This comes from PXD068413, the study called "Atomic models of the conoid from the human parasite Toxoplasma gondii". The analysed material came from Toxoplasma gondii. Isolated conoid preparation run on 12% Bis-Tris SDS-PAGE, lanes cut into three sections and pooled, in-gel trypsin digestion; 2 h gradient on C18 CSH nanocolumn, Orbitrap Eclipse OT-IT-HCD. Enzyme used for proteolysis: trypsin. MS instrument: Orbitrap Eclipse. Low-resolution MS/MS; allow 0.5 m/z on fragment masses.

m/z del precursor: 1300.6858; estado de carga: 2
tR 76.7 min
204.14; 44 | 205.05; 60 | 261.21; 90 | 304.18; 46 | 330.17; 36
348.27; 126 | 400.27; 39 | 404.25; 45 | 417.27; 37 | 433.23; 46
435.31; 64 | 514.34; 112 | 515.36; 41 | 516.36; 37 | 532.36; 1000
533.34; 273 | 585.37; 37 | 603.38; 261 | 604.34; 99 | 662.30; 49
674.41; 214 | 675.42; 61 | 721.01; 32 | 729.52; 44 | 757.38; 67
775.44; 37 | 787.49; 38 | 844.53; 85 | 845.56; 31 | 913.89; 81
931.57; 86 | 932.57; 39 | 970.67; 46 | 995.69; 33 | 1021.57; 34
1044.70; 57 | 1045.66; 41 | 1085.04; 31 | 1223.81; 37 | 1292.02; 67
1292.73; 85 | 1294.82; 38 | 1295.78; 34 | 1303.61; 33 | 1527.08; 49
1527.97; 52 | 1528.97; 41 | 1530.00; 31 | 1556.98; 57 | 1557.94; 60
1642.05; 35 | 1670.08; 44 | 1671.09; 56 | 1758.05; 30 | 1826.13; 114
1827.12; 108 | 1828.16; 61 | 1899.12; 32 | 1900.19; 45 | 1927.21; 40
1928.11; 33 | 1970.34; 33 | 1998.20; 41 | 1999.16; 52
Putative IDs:
1) GFVEQTLPSDRNLVLSGIAAPSSGGK (prob. 0.99)
PTMs: none | Molecular formula: C113H186N32O38 | Mass error: -1.4 ppm | Backbone bonds with an ion: 17 of 25 | Source protein: Apicomplexan specific, related protein (TGME49_223790, S8G5H2) | Protein positions: 475-500 | Protein's organism: Toxoplasma gondii | Precursor neutral mass: 2599.357 Da | Residues the ladder does not order: G1-F2, Q5-T6, P8-D10, R11-V14, G25-K26
Peaks accounted for:
532.36 → y6
603.38 → y7
674.41 → y8
348.27 → y4
1826.13 → y19
514.34 → y6-H2O
1827.12 → y19 iso1
604.34 → y7 iso1
261.21 → y3
931.57 → y11
844.53 → y10
913.89 → y19^2
757.38 → b7-H2O
435.31 → y5
675.42 → y8 iso1
205.05 → b2
1557.94 → b14 iso1
1556.98 → b14
1044.70 → y12
1671.09 → b15 iso1
1527.97 → y16 iso1
1999.16 → b19 iso1
662.30 → b6
1527.08 → y16
433.23 → b4
304.18 → b3
204.14 → y2
1670.08 → b15
1998.20 → b19
1045.66 → y12 iso1
1927.21 → b18
932.57 → y11 iso1
787.49 → y9
417.27 → y5-H2O
775.44 → b7
585.37 → y7-H2O
330.17 → y4-H2O
1928.11 → b18 iso1
1899.12 → a18
845.56 → y10 iso1